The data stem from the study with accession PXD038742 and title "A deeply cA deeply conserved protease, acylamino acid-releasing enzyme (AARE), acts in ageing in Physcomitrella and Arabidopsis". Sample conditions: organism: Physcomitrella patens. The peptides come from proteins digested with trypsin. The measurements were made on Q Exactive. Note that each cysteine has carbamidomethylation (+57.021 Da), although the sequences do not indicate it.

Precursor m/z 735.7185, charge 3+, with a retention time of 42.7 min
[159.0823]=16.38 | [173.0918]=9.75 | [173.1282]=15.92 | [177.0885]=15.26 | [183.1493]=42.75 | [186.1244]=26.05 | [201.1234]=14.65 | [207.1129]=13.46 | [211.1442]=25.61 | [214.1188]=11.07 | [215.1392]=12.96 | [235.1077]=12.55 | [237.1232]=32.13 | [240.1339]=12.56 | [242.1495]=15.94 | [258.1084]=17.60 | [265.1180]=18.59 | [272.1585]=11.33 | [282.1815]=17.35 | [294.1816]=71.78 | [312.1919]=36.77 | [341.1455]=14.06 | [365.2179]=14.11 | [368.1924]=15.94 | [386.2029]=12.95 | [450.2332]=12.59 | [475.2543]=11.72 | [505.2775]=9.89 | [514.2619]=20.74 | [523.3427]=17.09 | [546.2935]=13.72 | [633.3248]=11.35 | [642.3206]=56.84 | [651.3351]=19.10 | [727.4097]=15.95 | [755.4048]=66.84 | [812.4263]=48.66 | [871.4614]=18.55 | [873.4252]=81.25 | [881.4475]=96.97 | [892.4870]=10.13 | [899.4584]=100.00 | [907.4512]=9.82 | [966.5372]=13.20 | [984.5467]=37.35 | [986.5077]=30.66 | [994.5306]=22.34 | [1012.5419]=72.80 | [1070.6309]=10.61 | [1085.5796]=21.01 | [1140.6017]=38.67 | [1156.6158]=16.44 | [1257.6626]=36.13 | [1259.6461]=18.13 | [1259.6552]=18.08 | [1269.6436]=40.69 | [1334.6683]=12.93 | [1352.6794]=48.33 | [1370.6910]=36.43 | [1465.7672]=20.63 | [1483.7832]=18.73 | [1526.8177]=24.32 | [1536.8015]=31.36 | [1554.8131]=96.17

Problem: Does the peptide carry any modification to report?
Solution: Nope.

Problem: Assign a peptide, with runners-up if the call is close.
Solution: RVEEQLGSLQETLAPITYAS
Match probability: 0.99

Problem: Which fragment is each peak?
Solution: y2 177.0885, y6 651.3351, b4 514.2619, b5 642.3206, b6 755.4048, b7 812.4263, b8 899.4584, b8²⁺ 450.2332, b9 1012.5419, b10 1140.6017, b11 1269.6436, b12 1370.6910, b13 1483.7832, b14 1554.8131, y6-H2O 633.3248, b3-NH3 368.1924, b8-H2O 881.4475, b9-H2O 994.5306, b12-H2O 1352.6794, b13-H2O 1465.7672, b14-H2O 1536.8015, a6 727.4097, a8 871.4614, a9 984.5467, a14 1526.8177, int. SL-CO 173.1282, int. PI-CO 183.1493, int. SL 201.1234, int. YA-CO 207.1129, int. PI 211.1442, int. TL 215.1392, int. YA 235.1077, int. TY-CO 237.1232, int. QL 242.1495, int. EQ 258.1084, int. TY 265.1180, int. LAP 282.1815, int. PIT-H2O 294.1816, int. PIT 312.1919, int. PITY 475.2543, int. PITYA 546.2935
Apparently also in the isolation window: NVTAVIPYFGYAR (2+), giving b2 214.1188, b4 386.2029, y7 873.4252, y8 986.5077, y9 1085.5796, y10 1156.6158, y11 1257.6626